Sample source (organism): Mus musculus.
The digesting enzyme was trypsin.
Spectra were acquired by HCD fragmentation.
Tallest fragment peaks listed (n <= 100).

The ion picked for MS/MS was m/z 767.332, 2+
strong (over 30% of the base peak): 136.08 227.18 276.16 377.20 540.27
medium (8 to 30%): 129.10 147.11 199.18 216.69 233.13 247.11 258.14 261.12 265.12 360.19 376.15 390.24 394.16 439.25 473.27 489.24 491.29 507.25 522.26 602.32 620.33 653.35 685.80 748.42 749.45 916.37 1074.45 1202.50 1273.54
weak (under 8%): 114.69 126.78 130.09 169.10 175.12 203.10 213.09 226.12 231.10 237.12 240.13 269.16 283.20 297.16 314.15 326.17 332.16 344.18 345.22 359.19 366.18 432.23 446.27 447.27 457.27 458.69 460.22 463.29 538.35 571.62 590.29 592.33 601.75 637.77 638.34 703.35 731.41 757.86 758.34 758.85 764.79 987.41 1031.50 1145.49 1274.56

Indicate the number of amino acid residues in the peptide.
Length: 14 residues.

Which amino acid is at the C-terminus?
Arginine, symbol R.

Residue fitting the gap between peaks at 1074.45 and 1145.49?
The match is alanine (A): gap 71.04, residue mass 71.04.

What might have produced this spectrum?
1. YPAGASAPHC(+57.02)EMSR - 0.99

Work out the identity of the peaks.
175.12  y1+
916.37  y7+
458.69  y7++
987.41  y8+
1074.45  y9+
1145.49  y10+
1202.50  y11+
601.75  y11++
1273.54  y12+
685.80  y13++
261.12  b2+
332.16  b3+
460.22  b5+
314.15  b3-H2O+
233.13  a2+
432.23  a5+
758.34  p-H2O++
136.08  imm(Y)
758.85  p-H2O++ M+1

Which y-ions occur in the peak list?
y1, y7, y8, y9, y10, y11, y12 and y13.

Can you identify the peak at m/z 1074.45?
Ion: y9+. m/z: 1074.45. Corresponds to the last 9 residues (SAPHCEMSR), charge 1+.

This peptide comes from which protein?
Tapasin (Tapbp, Q9R233), residues 85 to 98.

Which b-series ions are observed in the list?
b2, b3 and b5.